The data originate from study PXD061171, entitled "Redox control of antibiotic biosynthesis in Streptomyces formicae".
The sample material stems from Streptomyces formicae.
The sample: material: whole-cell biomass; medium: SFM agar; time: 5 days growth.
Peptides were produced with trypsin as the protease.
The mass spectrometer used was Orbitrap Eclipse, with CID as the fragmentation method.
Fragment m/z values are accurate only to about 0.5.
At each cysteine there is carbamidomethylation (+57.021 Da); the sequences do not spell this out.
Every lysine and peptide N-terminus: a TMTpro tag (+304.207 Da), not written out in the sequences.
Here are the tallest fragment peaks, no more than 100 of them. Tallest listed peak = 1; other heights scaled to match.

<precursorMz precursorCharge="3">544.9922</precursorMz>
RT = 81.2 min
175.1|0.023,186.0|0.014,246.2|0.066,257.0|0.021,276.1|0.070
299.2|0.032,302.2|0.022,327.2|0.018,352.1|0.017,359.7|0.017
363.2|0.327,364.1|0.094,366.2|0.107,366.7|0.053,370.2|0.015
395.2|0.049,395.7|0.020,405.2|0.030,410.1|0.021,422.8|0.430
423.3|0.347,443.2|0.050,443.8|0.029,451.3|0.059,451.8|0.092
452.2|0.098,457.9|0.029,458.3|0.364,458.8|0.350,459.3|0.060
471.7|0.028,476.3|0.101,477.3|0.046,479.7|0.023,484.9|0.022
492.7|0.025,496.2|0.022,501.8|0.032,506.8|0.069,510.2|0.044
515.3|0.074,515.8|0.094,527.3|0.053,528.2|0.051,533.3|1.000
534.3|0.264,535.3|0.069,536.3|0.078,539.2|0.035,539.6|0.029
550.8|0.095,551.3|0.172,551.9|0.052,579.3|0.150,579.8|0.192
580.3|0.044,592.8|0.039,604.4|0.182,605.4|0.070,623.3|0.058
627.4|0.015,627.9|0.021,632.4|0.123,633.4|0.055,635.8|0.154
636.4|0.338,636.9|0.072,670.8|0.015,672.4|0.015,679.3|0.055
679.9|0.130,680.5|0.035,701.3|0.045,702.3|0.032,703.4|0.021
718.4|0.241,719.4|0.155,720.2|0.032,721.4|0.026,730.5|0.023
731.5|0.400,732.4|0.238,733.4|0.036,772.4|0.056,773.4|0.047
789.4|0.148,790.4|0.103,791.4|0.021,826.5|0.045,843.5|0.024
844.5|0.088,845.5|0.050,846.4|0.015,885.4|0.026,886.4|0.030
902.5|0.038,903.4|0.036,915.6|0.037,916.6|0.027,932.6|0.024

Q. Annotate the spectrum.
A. y1+ = 175.1 | y2+ = 276.1 | y3+ = 363.2 | y4+ = 476.3 | y7+ = 718.4 | y8+ = 789.4 | y8++ = 395.2 | y9+ = 902.5 | y9++ = 452.2 | b3+ = 632.4 | b4+ = 731.5 | b5+ = 844.5 | b5++ = 422.8 | b6+ = 915.6 | b6++ = 458.3 | b7++ = 515.8 | b9++ = 579.8 | b10++ = 635.8 | y5+ or b2+ = 533.3 | y11++ or b8++ = 550.8 | a3+ or y6+ = 604.4 | y3+ iso1 = 364.1 | b3+ iso1 = 633.4 | b4+ iso1 = 732.4 | b5+ iso1 = 845.5 | b6+ iso1 = 916.6

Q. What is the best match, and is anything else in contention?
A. LDVVIANAGISTR
Confidence: 99%

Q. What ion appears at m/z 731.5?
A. m/z 731.5 is labelled b4+, which refers to the first 4 residues (LDVV), charge 1+.